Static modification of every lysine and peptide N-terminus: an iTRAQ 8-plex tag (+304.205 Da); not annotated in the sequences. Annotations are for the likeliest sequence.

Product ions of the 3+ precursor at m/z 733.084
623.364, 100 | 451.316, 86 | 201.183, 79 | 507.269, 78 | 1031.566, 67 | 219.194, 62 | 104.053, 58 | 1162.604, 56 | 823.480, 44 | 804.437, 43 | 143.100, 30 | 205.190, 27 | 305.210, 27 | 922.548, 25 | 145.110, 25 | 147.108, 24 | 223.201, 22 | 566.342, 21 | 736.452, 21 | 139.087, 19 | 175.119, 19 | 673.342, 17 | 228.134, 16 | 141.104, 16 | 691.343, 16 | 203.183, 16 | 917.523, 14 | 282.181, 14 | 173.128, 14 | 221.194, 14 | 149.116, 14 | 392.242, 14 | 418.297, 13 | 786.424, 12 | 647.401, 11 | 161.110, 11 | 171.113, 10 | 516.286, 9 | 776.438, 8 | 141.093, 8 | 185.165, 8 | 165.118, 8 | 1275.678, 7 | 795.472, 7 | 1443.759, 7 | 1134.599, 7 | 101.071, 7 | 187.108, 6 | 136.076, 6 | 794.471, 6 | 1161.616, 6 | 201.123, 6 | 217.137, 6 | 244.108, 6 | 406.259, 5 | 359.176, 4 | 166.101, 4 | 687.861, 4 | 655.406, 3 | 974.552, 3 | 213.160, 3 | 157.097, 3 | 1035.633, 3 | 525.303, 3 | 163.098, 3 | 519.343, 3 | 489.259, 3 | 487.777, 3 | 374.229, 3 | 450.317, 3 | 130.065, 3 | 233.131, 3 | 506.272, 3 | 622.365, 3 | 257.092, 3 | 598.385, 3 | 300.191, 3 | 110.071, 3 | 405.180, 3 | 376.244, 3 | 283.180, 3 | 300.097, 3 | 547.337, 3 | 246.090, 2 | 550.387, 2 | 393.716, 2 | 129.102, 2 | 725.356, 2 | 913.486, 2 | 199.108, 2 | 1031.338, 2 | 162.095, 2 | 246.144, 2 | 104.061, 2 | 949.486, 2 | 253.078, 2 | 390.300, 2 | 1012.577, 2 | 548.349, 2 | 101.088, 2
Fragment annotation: y1 (451.316); y2 (566.342); y3 (623.364); y4 (736.452); y5 (823.480); y6 (922.548); y7 (1035.633); b1 (392.242); b2 (507.269); b5 (804.437); b6 (917.523); b7 (974.552); b8 (1031.566); b9 (1162.604); b10 (1275.678); b2-H2O (489.259); b4-H2O (673.342); b5-H2O (786.424); b12-H2O (1443.759); a5 (776.438); int(LG) (171.113); int(SI-CO) (173.128); int(IV-CO) (185.165); int(VS) (187.108); int(SI) (201.123); int(IV) (213.160); int(LGG) (228.134); int(GGM) (246.090); int(IVS-H2O) (282.181); int(IVS) (300.191); int(LGGM) (359.176); int(PSILGG) (525.303); imm(M) (104.053); tag ion (305.210)
Candidate peptides:
* SDPSILGGMIVSIGDK, 99%
Modified residues: only the fixed ones
Theoretical neutral mass: 2196.2285 Da
Intensity explained: 58%
Cleavages seen: 13 of 15
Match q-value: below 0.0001
Order taken from the database: P3-I5

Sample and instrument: The origin of the sample is Acanthochromis polyacanthus. The sample: material: whole brain; time: juvenile, 5 weeks old; extract: protein, tryptic peptides, SCX fractionated; mixed channels: control and elevated CO2 (short-term, long-term, inter-generational) for sensitive and tolerant parental phenotypes. Digest: trypsin. Acquisition was done on Q Exactive HF.